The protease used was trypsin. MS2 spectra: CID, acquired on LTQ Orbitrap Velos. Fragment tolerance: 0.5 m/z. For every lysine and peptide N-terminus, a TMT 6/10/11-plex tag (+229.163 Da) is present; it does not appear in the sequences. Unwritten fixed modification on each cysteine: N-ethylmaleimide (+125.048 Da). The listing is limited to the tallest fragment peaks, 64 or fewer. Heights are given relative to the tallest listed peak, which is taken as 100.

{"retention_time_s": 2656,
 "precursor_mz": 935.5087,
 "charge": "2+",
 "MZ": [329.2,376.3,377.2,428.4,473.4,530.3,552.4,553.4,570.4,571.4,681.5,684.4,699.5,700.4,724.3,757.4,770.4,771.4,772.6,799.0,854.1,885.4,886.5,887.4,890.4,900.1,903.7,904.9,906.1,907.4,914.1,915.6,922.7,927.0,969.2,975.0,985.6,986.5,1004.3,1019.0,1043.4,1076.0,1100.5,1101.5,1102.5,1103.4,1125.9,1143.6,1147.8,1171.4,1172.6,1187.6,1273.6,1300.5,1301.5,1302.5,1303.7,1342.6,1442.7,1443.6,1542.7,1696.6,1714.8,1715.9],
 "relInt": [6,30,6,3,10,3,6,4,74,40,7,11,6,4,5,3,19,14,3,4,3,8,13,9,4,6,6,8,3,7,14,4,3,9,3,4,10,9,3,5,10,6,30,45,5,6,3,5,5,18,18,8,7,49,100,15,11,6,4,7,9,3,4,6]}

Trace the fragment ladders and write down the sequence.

Precursor neutral mass is 1869.003 Da (m/z 935.5087, charge state 2+).

y ions, from the C-terminus, starting at water plus a proton (19.018):
y1 376.3: +357.3 = K(+229.16)
y2 473.4: +97.1 = P
y3 570.4: +97.0 = P
y4 699.5: +129.1 = E
y5 770.4: +70.9 = A
y6 885.4: +115.0 = D
y? 1442.7: +557.3 = a gap that this step does not resolve
Delta mass, final y ion to intact peptide (MH+): 427.3 = possibly P + T, or V + V, after taking off the terminal +229.16 (order not shown)

In the b series, reading runs from the N-terminus and begins at a proton (1.007):
b1 329.2: +328.2 = V with the terminal +229.16
b2 428.4: +99.2 = V
b4 757.4: +329.0 = possibly C(+125.05) + T (order not shown)
b5 886.5: +129.1 = E
b6 985.6: +99.1 = V
b7 1100.5: +114.9 = D
b8 1171.4: +70.9 = A
b9 1300.5: +129.1 = E
What remains between the final b ion and the whole peptide (MH+, less water)? 551.5 = a gap that this step does not resolve

Sequence with mass gaps: VV[329.0 Da]EVDAEPPK.

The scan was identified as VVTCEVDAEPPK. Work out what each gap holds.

TC[Nethylmaleimide] weighs 329.105, for the gap of 329.0.
The whole peptide comes to 1868.996 Da, against 1869.003 measured.

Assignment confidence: high, 99%
Explained peaks: 329.2 -> b1, 376.3 -> y1, 377.2 -> y1 13C, 428.4 -> b2, 473.4 -> y2, 552.4 -> y3-H2O, 570.4 -> y3, 681.5 -> y4-H2O, 699.5 -> y4, 757.4 -> b4, 770.4 -> y5, 885.4 -> y6, 886.5 -> b5, 887.4 -> b5 13C, 985.6 -> b6, 1100.5 -> b7, 1143.6 -> a8, 1171.4 -> b8, 1300.5 -> b9, 1442.7 -> y10